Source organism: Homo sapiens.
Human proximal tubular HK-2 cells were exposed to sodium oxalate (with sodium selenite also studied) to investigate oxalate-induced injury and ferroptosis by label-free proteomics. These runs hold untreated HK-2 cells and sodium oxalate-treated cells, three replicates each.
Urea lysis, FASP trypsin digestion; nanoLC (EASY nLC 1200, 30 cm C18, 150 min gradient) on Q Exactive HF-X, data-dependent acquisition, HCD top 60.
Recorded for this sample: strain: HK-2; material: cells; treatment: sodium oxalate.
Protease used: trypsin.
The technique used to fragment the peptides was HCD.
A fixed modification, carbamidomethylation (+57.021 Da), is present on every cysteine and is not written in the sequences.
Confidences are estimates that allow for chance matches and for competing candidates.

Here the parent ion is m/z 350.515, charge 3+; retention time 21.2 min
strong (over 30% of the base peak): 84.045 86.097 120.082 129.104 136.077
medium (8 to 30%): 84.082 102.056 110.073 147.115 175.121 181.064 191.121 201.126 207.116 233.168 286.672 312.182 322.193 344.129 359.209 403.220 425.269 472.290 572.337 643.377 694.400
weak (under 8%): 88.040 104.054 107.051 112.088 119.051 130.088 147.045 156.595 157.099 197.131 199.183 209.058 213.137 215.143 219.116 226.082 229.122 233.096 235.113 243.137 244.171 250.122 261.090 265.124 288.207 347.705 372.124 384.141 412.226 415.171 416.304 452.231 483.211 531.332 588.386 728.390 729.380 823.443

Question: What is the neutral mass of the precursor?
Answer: 1048.523 Da, the result of (m/z minus 1.00728) times 3.

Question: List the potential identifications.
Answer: ENYAFLHR (highly likely, 95%)

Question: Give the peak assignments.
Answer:
- 175.121: y1
- 312.182: y2
- 156.595: y2^2
- 425.269: y3
- 213.137: y3^2
- 572.337: y4
- 286.672: y4^2
- 643.377: y5
- 322.193: y5^2
- 452.231: y7-NH3^2
- 226.082: b2-H2O
- 102.056: a1
- 191.121: int. AF-CO
- 207.116: int. YA-CO
- 219.116: int. AF
- 235.113: int. YA
- 84.045: E-H2O immonium
- 86.097: L/I immonium
- 110.073: H immonium
- 112.088: R-NH3 immonium
- 120.082: F immonium
- 136.077: Y immonium

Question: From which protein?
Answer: DNA dC->dU-editing enzyme APOBEC-3B (APOBEC3B, Q9UH17), residues 176 to 183.

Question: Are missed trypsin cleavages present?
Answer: No, none.

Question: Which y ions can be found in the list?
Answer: y1, y2, y3, y4 and y5.

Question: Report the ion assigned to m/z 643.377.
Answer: The peak at m/z 643.377 is y5: the last 5 residues (AFLHR), charge 1+.